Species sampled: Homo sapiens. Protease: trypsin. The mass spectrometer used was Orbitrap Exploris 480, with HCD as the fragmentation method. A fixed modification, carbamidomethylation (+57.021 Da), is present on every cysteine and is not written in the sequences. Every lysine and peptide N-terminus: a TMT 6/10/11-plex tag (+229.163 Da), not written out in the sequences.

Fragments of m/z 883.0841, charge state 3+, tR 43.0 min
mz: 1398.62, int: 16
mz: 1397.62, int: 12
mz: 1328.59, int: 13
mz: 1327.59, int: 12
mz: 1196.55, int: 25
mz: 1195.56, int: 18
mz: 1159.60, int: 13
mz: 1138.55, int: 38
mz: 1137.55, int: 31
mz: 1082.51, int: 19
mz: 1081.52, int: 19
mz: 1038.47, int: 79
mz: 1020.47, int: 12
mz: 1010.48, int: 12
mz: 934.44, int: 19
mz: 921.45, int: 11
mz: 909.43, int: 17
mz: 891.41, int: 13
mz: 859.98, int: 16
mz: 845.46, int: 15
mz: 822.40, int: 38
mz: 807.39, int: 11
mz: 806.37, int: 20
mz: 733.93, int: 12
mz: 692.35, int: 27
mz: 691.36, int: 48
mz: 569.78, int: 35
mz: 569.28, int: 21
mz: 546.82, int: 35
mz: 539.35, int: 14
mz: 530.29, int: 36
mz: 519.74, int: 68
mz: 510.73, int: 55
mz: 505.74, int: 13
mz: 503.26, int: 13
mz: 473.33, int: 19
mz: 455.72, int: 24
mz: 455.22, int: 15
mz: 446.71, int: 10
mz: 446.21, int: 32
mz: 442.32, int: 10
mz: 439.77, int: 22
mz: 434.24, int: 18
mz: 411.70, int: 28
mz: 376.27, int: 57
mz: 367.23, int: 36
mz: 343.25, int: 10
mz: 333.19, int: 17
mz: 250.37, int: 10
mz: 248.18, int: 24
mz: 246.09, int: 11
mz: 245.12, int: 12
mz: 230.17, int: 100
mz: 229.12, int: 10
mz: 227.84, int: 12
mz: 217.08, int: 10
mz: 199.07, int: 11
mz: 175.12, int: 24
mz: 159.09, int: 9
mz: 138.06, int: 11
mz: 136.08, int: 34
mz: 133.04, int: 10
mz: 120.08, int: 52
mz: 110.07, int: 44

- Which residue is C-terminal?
  Arginine [R].

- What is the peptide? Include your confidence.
  HYYESEVLAMNFQDWATASR - 99%

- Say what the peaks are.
  110.07 immonium H, 120.08 immonium F, 136.08 immonium Y, 159.09 immonium W, 175.12 y1, 199.07 int ES-H2O, 217.08 int ES, 229.12 int EV, 230.17 tag ion, 245.12 y2-NH3, 246.09 int MN, 333.19 y3, 367.23 b1, 411.70 b4^2, 434.24 y4, 446.21 b5-H2O^2, 455.22 b5^2, 510.73 b6-H2O^2, 519.74 b6^2, 530.29 b2, 569.28 b7^2, 691.36 y6, 806.37 y7, 822.40 b4, 891.41 b5-H2O, 909.43 b5, 921.45 b13^2, 934.44 y8, 1010.48 a6, 1020.47 b6-H2O, 1038.47 b6, 1081.52 y9, 1137.55 b7, 1138.55 b7 M+1, 1195.56 y10, 1397.62 y12, 1398.62 y12 M+1

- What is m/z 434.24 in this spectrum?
  The peak at m/z 434.24 belongs to y4, i.e. the last 4 residues (TASR), charge 1+.

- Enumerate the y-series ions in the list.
  y1, y3, y4, y6, y7, y8, y9, y10 and y12.